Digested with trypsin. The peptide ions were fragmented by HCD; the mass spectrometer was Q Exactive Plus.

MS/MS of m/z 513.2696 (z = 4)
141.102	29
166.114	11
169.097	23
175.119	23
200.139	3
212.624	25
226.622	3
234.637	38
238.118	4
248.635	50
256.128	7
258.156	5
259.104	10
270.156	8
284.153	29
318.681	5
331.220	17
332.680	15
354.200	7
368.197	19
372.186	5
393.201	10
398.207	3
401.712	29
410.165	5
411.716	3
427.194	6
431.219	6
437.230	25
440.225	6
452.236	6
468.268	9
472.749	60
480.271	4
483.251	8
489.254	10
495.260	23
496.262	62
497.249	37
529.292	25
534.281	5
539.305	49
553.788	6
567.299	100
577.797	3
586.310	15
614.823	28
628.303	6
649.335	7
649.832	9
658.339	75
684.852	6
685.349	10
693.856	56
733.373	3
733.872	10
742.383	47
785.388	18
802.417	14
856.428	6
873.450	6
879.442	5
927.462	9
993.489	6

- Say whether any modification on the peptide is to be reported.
  No modification to report.

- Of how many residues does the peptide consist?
  Residues: 20.

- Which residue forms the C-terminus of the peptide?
  R, that is, arginine.

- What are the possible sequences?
  TRTHAPASGNLAAPSSAERR
Confidence: very strong

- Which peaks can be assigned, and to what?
  175.119 y1
331.220 y2
166.114 y2²⁺
802.417 y7
401.712 y7²⁺
873.450 y8
437.230 y8²⁺
472.749 y9²⁺
529.292 y10²⁺
586.310 y11²⁺
614.823 y12²⁺
658.339 y13²⁺
693.856 y14²⁺
742.383 y15²⁺
495.260 y15³⁺
258.156 b2
496.262 b4
248.635 b4²⁺
567.299 b5
284.153 b5²⁺
332.680 b6²⁺
368.197 b7²⁺
411.716 b8²⁺
879.442 b9
440.225 b9²⁺
993.489 b10
497.249 b10²⁺
553.788 b11²⁺
785.388 y7-NH3
856.428 y8-NH3
927.462 y9-NH3
577.797 y11-NH3²⁺
649.335 y13-H2O²⁺
684.852 y14-H2O²⁺
685.349 y14-NH3²⁺
733.373 y15-H2O²⁺
733.872 y15-NH3²⁺
431.219 b9-H2O²⁺
468.268 a4
539.305 a5
141.102 internal AP-CO
169.097 internal AP
238.118 internal PAS-H2O
256.128 internal PAS
259.104 internal SGN
372.186 internal SGNL
427.194 internal PASGN
628.303 internal PSSAER
649.832 y13-H2O²⁺ isotope

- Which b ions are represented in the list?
  b2, b4, b5, b6, b7, b8, b9, b10 and b11.

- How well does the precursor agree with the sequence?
  The theoretical value, m/z 513.2689, yields a relative error of +1.4 ppm.